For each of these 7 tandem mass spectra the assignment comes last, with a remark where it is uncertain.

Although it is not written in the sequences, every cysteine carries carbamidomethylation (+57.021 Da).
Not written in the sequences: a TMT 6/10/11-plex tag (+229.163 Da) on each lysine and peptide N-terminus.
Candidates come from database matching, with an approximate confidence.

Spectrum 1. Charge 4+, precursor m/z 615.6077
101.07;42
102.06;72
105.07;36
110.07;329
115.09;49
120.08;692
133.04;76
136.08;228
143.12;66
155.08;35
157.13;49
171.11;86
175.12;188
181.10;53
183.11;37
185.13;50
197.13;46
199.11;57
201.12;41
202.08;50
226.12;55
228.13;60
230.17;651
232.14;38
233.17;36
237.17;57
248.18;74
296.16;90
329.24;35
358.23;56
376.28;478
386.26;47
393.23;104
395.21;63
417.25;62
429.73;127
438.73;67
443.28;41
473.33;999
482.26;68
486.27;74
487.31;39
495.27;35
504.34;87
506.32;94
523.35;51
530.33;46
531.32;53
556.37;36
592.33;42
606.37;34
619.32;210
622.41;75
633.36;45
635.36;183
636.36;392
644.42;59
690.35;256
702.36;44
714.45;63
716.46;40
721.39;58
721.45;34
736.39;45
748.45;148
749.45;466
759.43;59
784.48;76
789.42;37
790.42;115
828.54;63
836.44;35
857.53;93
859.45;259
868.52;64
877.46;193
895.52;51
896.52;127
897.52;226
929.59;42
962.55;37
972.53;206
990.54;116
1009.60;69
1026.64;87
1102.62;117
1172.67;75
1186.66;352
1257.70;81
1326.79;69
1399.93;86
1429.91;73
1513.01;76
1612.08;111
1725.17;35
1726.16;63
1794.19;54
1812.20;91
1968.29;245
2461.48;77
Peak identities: none
Rank 1: none found

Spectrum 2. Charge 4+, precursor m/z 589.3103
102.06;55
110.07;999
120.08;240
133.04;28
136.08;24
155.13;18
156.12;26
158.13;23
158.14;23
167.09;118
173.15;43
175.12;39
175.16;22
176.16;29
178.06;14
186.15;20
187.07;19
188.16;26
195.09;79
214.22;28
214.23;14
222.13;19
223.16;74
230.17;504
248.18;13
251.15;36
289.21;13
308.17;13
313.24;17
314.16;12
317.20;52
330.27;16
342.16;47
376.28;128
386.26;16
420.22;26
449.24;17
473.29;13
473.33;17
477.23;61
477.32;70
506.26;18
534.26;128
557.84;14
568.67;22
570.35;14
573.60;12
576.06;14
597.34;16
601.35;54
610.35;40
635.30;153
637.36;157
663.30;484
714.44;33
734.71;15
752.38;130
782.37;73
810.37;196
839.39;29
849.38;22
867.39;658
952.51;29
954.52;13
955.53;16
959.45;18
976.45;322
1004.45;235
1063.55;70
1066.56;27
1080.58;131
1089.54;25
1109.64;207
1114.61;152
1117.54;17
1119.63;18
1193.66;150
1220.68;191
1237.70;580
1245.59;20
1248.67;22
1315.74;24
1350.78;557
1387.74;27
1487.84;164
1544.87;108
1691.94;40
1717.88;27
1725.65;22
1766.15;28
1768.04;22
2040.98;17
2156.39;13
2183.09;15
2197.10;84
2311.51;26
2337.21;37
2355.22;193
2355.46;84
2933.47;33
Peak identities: none
Rank 1: not identified

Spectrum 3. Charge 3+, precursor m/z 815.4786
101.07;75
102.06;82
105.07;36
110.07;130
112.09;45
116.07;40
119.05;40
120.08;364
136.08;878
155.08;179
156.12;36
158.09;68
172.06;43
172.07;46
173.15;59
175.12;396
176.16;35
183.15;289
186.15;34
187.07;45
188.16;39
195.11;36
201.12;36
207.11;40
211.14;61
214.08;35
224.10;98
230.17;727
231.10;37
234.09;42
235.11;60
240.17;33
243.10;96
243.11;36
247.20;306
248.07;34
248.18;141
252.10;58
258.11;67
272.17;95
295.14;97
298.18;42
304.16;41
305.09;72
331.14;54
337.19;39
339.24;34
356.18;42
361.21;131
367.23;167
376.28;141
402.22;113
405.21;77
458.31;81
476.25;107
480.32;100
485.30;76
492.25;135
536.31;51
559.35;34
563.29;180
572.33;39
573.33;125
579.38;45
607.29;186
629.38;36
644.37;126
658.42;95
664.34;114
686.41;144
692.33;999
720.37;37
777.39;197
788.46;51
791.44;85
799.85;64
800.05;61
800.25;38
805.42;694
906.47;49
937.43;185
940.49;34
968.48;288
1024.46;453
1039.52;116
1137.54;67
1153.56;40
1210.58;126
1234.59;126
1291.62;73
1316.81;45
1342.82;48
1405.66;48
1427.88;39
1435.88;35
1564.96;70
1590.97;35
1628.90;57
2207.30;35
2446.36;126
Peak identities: none
Rank 1: unknown

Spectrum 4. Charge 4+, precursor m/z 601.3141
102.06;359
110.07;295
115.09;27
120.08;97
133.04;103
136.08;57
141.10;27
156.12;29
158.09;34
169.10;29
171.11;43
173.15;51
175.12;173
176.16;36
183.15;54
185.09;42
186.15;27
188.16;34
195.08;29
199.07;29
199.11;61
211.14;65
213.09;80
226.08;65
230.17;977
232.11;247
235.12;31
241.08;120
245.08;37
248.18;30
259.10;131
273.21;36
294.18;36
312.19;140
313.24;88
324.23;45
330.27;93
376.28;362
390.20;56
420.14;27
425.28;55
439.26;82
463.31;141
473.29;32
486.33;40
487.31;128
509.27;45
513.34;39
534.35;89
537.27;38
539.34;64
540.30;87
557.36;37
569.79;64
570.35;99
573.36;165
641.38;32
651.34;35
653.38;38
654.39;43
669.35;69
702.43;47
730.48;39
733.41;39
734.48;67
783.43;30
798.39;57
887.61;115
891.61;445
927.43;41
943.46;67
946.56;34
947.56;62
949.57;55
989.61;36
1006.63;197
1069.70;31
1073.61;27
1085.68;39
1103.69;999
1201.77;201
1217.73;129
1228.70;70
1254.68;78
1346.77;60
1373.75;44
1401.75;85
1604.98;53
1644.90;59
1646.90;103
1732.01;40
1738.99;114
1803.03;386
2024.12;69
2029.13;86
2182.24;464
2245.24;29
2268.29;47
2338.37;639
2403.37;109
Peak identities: none
Rank 1: no confident match

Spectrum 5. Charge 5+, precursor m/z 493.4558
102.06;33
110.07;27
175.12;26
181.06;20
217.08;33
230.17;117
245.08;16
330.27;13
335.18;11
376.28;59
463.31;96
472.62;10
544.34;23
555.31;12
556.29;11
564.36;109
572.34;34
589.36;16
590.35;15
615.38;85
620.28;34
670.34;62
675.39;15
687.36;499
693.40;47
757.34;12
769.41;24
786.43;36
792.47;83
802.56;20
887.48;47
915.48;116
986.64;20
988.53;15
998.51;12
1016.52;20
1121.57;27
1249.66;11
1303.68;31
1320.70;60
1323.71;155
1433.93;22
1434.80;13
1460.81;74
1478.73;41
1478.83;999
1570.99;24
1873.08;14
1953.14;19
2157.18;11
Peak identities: none
Rank 1: no reliable match

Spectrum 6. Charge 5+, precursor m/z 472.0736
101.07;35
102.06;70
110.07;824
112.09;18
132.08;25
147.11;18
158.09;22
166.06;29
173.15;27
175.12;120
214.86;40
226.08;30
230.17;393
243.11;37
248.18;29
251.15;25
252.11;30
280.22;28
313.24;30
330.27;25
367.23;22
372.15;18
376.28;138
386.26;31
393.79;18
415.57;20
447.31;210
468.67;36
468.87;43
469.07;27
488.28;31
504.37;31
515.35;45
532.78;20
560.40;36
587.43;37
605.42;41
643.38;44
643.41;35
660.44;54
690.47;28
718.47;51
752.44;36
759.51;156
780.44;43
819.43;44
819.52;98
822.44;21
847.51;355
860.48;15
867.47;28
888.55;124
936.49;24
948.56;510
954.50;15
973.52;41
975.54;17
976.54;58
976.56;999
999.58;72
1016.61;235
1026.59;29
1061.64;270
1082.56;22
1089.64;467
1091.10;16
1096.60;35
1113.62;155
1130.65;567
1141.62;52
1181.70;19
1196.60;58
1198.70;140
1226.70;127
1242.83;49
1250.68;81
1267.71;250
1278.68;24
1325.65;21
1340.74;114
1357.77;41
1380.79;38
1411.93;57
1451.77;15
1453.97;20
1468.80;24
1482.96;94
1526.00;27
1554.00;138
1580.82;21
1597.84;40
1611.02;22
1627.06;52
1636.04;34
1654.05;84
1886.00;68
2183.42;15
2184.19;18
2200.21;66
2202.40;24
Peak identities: none
Rank 1: no confident match

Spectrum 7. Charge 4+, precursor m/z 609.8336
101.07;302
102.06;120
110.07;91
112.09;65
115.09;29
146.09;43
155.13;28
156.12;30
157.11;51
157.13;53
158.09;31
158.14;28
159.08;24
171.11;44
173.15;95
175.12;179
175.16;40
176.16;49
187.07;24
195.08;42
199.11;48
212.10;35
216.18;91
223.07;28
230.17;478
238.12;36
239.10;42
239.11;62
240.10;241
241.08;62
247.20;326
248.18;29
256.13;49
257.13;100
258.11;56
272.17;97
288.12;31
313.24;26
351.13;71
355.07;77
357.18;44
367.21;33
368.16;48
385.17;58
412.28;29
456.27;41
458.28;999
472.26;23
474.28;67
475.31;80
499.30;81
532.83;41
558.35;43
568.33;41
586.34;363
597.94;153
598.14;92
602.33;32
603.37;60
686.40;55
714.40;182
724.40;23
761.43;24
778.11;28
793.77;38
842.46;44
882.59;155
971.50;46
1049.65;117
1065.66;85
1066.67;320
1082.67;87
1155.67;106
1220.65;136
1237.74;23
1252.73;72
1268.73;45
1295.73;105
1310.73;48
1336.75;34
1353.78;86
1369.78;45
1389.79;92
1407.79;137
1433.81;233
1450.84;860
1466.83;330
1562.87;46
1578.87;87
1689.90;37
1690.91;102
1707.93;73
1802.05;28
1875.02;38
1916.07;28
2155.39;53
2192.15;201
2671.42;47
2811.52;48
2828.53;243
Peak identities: none
Rank 1: unidentified

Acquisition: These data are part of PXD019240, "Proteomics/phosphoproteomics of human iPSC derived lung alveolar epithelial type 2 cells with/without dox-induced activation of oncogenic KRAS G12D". Sample organism: Homo sapiens. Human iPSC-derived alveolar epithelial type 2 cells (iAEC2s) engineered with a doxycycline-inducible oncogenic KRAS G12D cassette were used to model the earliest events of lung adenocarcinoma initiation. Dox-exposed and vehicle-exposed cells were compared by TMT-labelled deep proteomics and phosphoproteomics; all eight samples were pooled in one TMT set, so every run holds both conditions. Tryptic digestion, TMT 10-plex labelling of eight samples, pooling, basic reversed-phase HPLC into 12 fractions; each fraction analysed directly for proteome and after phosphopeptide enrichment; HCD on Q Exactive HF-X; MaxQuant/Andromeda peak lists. The digesting enzyme was trypsin. Measurements were performed with Q Exactive HF-X as the instrument. Fragment m/z values are singly charged equivalents where a charge could be assigned, and as recorded otherwise.